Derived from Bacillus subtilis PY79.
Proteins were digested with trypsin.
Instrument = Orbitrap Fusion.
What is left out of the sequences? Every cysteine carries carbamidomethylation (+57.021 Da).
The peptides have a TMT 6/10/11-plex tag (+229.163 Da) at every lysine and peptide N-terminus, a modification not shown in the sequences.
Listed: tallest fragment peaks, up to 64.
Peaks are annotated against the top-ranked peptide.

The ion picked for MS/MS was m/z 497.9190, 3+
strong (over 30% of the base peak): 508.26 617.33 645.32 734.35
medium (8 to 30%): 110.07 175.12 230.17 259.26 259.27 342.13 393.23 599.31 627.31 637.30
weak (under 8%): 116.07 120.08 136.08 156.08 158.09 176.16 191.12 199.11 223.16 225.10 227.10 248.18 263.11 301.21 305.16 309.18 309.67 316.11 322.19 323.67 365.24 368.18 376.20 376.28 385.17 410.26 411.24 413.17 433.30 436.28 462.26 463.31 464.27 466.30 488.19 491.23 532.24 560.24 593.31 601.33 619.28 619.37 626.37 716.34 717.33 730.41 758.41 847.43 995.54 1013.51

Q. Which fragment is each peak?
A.
y1	175.12
y2	322.19
y5	637.30
y6	734.35
y7	847.43
b2	508.26
b3	645.32
b4	758.41
y1-NH3	158.09
y2-NH3	305.16
y3-NH3	376.20
y4-NH3	491.23
y5-H2O	619.28
y6-H2O	716.34
y6-NH3	717.33
b3-H2O	627.31
a1	365.24
a3	617.33
a4	730.41
int PE-CO	199.11
int PE	227.10
int EDA	316.11
int PED	342.13
int PEDA	413.17
int PEDAF	560.24
immonium H	110.07
immonium F	120.08
immonium Y	136.08
cleaved tag	230.17

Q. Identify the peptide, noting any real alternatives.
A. YDHLPEDAFR
Certainty: 99%

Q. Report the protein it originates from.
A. ATP synthase subunit beta (atpD, P37809), residues 445 to 454.

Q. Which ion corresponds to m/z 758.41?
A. The signal at m/z 758.41 is annotated b4: the first 4 residues (YDHL), charge 1+.

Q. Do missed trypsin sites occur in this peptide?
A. No, none.